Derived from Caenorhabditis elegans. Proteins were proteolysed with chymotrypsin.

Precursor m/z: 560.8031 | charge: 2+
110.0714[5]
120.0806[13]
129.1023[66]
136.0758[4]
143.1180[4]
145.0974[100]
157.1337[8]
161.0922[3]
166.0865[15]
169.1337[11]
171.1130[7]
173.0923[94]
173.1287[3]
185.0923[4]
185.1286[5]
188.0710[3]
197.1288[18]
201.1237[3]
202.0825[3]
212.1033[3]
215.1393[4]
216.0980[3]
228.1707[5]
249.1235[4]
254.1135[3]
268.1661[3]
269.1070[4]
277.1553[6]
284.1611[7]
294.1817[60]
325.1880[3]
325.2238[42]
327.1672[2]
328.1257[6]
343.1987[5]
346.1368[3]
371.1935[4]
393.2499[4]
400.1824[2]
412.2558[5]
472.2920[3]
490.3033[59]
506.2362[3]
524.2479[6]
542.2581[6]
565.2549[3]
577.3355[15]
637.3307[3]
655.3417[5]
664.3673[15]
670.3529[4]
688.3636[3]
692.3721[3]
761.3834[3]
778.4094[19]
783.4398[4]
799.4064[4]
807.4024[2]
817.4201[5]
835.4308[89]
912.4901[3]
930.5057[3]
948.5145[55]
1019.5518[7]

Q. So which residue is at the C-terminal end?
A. Phenylalanine, F.

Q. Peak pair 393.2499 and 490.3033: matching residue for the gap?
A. Spacing 97.0534 -> proline (P), residue mass 97.0528.

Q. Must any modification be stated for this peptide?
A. No reportable modification.

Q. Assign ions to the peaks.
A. 166.0865: y1 +F | 294.1817: y2 +K | 393.2499: y3 +V | 490.3033: y4 +P | 577.3355: y5 +S | 664.3673: y6 +S | 778.4094: y7 +N | 835.4308: y8 +G | 948.5145: y9 +L | 1019.5518: y10 +A | 173.0923: b2 +TA | 343.1987: b4 +LG | 277.1553: y2-NH3 | 472.2920: y4-H2O | 761.3834: y7-NH3 | 817.4201: y8-H2O | 930.5057: y9-H2O | 268.1661: b3-H2O | 325.1880: b4-H2O | 145.0974: a2 | 143.1180: internal-LG-CO | 157.1337: internal-AL-CO | 169.1337: internal-PV-CO | 171.1130: internal-LG | 185.0923: internal-SP | 185.1286: internal-AL | 197.1288: internal-PV | 202.0825: internal-NS | 228.1707: internal-VK | 284.1611: internal-SPV | 325.2238: internal-PVK | 346.1368: internal-GNSS | 371.1935: internal-SSPV | 412.2558: internal-SPVK | 120.0806: imm(F)

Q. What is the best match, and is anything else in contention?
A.
1. TALGNSSPVKF | 99%

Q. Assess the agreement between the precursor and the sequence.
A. theoretical_mz=560.8035; error=-0.7 ppm.

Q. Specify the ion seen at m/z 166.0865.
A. m/z 166.0865 corresponds to y1, i.e. the last residue (F), charge 1+.